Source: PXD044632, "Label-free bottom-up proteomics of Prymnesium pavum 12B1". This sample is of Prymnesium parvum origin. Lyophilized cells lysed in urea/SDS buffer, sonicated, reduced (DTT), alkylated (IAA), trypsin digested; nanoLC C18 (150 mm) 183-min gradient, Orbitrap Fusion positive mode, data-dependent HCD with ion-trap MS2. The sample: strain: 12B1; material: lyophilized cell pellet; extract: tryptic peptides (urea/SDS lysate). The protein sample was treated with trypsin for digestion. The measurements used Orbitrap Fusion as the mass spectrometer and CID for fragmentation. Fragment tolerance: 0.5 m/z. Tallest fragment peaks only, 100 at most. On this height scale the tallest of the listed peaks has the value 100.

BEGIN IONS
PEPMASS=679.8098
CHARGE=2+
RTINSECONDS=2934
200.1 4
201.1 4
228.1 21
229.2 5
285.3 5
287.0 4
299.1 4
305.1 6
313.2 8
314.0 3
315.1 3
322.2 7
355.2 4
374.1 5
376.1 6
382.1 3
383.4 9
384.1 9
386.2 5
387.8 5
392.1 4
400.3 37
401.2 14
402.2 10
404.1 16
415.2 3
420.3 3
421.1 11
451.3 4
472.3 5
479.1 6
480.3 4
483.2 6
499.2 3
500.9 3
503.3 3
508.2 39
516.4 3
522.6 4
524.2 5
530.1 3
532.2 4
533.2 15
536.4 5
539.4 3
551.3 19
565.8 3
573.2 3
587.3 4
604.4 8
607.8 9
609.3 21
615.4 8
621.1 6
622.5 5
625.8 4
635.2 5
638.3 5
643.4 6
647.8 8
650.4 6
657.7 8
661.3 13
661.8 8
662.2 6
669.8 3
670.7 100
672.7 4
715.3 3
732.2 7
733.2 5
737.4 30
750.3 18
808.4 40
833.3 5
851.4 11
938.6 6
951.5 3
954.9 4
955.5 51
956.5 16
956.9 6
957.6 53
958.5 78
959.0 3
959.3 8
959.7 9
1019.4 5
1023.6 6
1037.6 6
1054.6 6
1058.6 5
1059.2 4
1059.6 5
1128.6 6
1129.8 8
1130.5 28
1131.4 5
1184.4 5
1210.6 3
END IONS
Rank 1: GSC(+57.02)VFAQTSVM(+15.99)R (prob. 0.99)
Chemical formula: C55H91N17O19S2; Monoisotopic mass: 1357.6119 Da; Matched intensity: 42%; Bond coverage: 10 of 11; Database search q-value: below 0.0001; Protein match: EF-hand domain-containing protein (AB1Y20_013672, A0AB34IHZ3); Residues: 308-319; Protein's organism: Prymnesium parvum; Measured neutral mass: 1357.605 Da; Order not shown by the fragments: G1-S2
What each peak is: b(3)-H2O (287.0) | y(2) (322.2) | a(4) (376.1) | b(4)-H2O (386.2) | b(4) (404.1) | y(3) (421.1) | y(4) (508.2) | b(5)-H2O (533.2) | b(5) (551.3) | y(10)(2+) (607.8) | y(5) (609.3) | precursor-H2O(2+) (670.7) | y(6) (737.4) | b(7) (750.3) | y(7) (808.4) | b(8)-H2O (833.3) | b(8) (851.4) | y(8) (955.5) | y(8)+i (956.5) | b(10)-H2O (1019.4) | y(9) (1054.6) | b(11) (1184.4)